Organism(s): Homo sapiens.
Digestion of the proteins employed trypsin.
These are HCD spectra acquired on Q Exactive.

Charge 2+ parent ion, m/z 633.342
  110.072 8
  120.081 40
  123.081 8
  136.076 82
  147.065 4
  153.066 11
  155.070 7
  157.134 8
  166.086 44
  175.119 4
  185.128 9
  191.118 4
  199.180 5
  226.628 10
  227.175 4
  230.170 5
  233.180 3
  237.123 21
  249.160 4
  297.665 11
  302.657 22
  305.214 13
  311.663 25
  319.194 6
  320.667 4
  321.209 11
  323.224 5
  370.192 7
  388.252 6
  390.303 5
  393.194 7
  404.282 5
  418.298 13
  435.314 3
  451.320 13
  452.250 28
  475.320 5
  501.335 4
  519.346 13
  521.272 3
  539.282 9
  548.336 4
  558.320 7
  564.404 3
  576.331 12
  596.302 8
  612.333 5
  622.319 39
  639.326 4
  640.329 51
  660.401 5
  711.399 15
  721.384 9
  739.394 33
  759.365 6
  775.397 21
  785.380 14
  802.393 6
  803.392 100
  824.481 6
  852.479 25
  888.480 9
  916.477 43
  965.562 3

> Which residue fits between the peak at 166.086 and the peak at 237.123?
A residue mass of 71.037, that of alanine (A), matches the observed gap of 71.037.

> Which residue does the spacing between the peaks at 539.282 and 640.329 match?
The gap amounts to 101.047; the matching residue is threonine (T) at residue mass 101.048.

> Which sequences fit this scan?
(+304.21)-M(+15.99)STYLLAF, 0.99

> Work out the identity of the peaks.
- 803.392: b4
- 136.076: Y immonium
- 640.329: b3
- 166.086: y1
- 916.477: b5
- 120.081: F immonium
- 622.319: b3-H2O
- 739.394: b4-CH4SO
- 452.250: b1
- 852.479: b5-CH4SO
- 775.397: a4
- 237.123: y2
- 785.380: b4-H2O
- 305.214: intact tag
- 576.331: b3-CH4SO
- 185.128: int LA
- 888.480: a5
- 539.282: b2
- 157.134: int LA-CO
- 199.180: int LL-CO
- 612.333: a3
- 227.175: int LL
- 965.562: b6-CH4SO
- 521.272: b2-H2O

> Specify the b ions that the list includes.
b1, b2, b3, b4 and b5.

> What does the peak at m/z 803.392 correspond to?
Peak m/z 803.392 -> b4: the first 4 residues (MSTY), charge 1+.

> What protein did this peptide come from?
Aminopeptidase N (ANPEP, P15144), residues 275 to 282.